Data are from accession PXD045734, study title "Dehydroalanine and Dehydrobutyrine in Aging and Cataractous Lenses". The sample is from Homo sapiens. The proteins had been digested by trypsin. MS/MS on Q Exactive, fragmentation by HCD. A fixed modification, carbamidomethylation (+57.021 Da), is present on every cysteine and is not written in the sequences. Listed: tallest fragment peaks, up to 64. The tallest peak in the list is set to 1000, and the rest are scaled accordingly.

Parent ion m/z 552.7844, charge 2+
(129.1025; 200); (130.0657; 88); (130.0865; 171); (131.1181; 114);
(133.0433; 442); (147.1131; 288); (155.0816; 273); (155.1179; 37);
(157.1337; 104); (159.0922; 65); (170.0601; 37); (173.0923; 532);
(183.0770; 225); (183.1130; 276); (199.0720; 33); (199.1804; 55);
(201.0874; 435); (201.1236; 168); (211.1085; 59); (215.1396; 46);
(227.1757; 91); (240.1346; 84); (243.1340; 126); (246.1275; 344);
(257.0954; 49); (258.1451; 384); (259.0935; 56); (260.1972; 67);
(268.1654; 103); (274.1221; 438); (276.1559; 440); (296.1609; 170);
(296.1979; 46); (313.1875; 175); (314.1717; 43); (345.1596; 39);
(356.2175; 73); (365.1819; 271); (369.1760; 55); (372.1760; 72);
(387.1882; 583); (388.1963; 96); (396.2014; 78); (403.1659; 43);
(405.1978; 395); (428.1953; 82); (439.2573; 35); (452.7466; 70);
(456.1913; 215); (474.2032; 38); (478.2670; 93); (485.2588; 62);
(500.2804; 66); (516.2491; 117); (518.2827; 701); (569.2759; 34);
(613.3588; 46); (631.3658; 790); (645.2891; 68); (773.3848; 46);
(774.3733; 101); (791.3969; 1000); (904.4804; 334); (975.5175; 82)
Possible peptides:
  EALCLLEEK [near certain]
Mods: only the fixed ones
Mass error: +0.9 ppm
Protein: Transmembrane protein 114 (TMEM114, B3SHH9)
Organism: Homo sapiens
Measured neutral mass: 1103.554 Da
Order taken from the database: none
What each peak is: 129.10 y1-H2O+; 130.09 y1-NH3+; 133.04 immonium C(cam); 147.11 y1+; 173.09 a2+; 183.08 b2-H2O+; 199.18 internal LL-CO; 201.09 b2+; 215.14 internal LE-CO; 227.18 internal LL; 243.13 internal LE; 246.13 internal LC-CO; 258.15 y2-H2O+; 259.09 internal EE; 274.12 internal LC; 276.16 y2+; 296.16 b3-H2O+; 314.17 b3+; 345.16 internal ALC; 356.22 internal LLE; 372.18 internal LEE; 387.19 y3-H2O+; 396.20 y6++; 405.20 y3+; 452.75 y7++; 456.19 b4-H2O+; 474.20 b4+; 485.26 internal LLEE; 516.25 internal CLLE; 518.28 y4+; 569.28 b5-H2O+; 613.36 y5-H2O+; 631.37 y5+; 773.38 y6-H2O+; 774.37 y6-NH3+; 791.40 y6+; 904.48 y7+; 975.52 y8+